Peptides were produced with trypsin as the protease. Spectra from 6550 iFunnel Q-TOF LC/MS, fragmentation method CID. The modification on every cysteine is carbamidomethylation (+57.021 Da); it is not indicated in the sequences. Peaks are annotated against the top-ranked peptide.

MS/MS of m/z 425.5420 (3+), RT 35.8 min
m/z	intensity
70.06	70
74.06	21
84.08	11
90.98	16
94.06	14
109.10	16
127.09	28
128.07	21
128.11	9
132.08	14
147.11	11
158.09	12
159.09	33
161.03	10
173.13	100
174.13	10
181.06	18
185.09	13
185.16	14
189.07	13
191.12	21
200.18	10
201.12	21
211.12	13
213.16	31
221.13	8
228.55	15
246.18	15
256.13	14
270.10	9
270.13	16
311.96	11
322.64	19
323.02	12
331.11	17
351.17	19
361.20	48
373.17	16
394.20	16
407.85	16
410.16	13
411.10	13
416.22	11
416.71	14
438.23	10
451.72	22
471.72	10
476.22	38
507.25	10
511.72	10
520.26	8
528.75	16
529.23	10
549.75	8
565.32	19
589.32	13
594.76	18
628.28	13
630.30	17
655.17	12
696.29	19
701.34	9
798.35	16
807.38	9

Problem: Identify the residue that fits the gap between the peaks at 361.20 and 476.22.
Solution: With a residue mass of 115.03, aspartate (D) matches the gap of 115.02.

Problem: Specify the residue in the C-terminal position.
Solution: Arginine, written R.

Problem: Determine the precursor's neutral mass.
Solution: It is 1273.604 Da, since (m/z − 1.00728) × 3 gives that value.

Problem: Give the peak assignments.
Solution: 361.20 -> y2, 476.22 -> y3, 451.72 -> y7^2, 201.12 -> b2, 373.17 -> b4, 628.28 -> b7, 630.30 -> y4-NH3, 351.17 -> y5-NH3^2, 394.20 -> y6-H2O^2, 471.72 -> y8-NH3^2, 528.75 -> y9-H2O^2, 529.23 -> y9-NH3^2, 173.13 -> a2, 256.13 -> internal-PSA, 70.06 -> immonium P, 159.09 -> immonium W

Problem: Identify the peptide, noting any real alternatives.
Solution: TVDGPSAK[Carbamyl]DWR (90%)

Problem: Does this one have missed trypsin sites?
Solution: No, none.

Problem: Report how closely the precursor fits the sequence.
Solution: m/z (calc) = 425.5423; error = -0.7 ppm.

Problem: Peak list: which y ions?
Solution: y2, y3 and y7.